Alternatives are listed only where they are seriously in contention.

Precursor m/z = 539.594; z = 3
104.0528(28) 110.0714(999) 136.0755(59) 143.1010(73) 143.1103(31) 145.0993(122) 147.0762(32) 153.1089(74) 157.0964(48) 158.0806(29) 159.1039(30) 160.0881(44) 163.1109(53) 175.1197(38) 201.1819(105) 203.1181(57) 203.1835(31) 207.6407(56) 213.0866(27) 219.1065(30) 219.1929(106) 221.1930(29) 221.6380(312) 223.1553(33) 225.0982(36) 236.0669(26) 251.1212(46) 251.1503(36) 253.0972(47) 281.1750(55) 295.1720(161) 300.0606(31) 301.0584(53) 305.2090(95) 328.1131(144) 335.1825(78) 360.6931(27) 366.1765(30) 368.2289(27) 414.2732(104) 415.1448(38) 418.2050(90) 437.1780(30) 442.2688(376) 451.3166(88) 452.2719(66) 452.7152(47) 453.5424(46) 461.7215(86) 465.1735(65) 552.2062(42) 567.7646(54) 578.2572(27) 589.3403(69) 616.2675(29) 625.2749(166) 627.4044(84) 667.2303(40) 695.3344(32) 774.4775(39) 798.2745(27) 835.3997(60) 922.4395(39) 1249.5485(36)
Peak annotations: {"Imm-M": 104.0528, "Imm-H": 110.0714, "int PD": 213.0866, "b1++": 221.6380, "int HI-CO": 223.1553, "int HI": 251.1503, "b2++": 295.1720, "int PDD": 328.1131, "b3++": 360.6931, "int DHI": 366.1765, "y3+": 368.2289, "a1+": 414.2732, "int DSPD": 415.1448, "b4++": 418.2050, "b1+": 442.2688, "b5-H2O++": 452.7152, "b5++": 461.7215, "int PDDH": 465.1735, "b7++": 567.7646, "int PDDHI": 578.2572, "b2+": 589.3403, "b8-H2O++": 616.2675, "b8++": 625.2749, "y6+": 695.3344, "b4+": 835.3997, "b5+": 922.4395, "b8+": 1249.5485}
Possible peptides:
1) [iTRAQ8plex]-HFMDSPDDHIV 98%
Mods: an iTRAQ 8-plex tag on the N-terminus; Calculated mass: 1615.7607 Da; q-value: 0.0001; Residues the ladder does not order: P6-D7, H9-V11

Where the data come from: Material from Penaeus vannamei was analysed. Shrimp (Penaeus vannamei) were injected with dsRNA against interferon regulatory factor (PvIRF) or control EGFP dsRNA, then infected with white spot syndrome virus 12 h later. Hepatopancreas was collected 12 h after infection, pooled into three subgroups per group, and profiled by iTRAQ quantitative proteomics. Sample details: material: hepatopancreas; treatment: white spot syndrome virus infection; time: 12 h post infection. Proteolytic enzyme: trypsin. MS used: Q Exactive HF.